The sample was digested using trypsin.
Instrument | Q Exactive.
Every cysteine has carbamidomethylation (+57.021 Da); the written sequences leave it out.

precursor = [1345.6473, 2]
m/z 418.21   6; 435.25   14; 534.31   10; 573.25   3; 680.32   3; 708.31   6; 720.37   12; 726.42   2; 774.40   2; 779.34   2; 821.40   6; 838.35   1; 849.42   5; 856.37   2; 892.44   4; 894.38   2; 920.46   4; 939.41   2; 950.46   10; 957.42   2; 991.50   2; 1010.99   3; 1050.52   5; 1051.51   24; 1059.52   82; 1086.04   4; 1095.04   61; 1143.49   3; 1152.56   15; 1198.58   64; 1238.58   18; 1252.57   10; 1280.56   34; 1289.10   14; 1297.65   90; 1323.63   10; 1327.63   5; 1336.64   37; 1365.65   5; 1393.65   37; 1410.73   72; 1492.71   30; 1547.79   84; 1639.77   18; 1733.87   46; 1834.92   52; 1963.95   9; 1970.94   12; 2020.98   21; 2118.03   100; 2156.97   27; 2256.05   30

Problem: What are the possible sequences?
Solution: ITGDDAPGETWHIVFTTEGEVPYR
Conf.: almost certain
Close rivals: none

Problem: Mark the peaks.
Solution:
| m/z | ion |
|---|---|
| 418.21 | y3-NH3 |
| 534.31 | y4 |
| 573.25 | b6 |
| 708.31 | int. PGETWH |
| 720.37 | y6 |
| 774.40 | y13++ |
| 838.35 | b9-H2O |
| 849.42 | y7 |
| 856.37 | b9 |
| 939.41 | b10-H2O |
| 950.46 | y8 |
| 957.42 | b10 |
| 1010.99 | y17++ |
| 1050.52 | y18-H2O++ |
| 1051.51 | y9 |
| 1059.52 | y18++ |
| 1086.04 | y19-H2O++ |
| 1095.04 | y19++ |
| 1143.49 | b11 |
| 1152.56 | y20++ |
| 1198.58 | y10 |
| 1238.58 | y22++ |
| 1280.56 | b12 |
| 1289.10 | y23++ |
| 1297.65 | y11 |
| 1336.64 | precursor-H2O++ |
| 1365.65 | a13 |
| 1393.65 | b13 |
| 1410.73 | y12 |
| 1492.71 | b14 |
| 1547.79 | y13 |
| 1639.77 | b15 |
| 1733.87 | y14 |
| 1834.92 | y15 |
| 1963.95 | y16 |
| 1970.94 | b18 |
| 2020.98 | y17 |
| 2118.03 | y18 |
| 2156.97 | b20 |
| 2256.05 | b21 |

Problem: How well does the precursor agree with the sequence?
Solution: The calculated m/z equals 1345.6403; accordingly, the error equals +5.2 ppm.

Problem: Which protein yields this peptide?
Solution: Ferredoxin--NADP reductase, leaf isozyme 1, chloroplastic (LFNR1, Q9FKW6), residues 94 to 117; it is shared, with other genes numbering 2.

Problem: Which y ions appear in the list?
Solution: y4, y6, y7, y8, y9, y10, y11, y12, y13, y14, y15, y16, y17, y18, y19, y20, y22 and y23.